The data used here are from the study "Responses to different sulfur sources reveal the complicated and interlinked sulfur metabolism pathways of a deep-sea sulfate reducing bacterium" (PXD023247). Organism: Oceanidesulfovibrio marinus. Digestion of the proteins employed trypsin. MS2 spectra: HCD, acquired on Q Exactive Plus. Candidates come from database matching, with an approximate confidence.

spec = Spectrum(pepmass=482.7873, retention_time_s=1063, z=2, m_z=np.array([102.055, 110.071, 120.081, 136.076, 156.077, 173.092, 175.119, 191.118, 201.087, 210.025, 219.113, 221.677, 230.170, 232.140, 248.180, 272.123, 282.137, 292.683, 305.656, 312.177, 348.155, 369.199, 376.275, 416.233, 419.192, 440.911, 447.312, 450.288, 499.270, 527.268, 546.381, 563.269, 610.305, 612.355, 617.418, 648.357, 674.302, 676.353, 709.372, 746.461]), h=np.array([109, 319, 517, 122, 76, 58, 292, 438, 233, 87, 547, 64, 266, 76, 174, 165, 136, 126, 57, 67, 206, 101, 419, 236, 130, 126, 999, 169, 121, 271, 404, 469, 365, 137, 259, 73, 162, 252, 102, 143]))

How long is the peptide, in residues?
Residue count: 7.

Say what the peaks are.
y1 376.275; y2 447.312; y3 546.381; y4 617.418; y5 746.461; b2 219.113; b3 348.155; b4 419.192; a2 191.118; internal-AE-CO 173.092; internal-AE 201.087; internal-AEA 272.123; immonium E 102.055; immonium F 120.081; whole tag 230.170

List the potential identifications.
FAEAVAK(tmt)
Match probability: 98%

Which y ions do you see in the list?
y1, y2, y3, y4 and y5.

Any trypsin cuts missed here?
Count: 0.

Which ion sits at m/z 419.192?
You are looking at b4 at m/z 419.192, which corresponds to the first 4 residues (FAEA), charge 1+.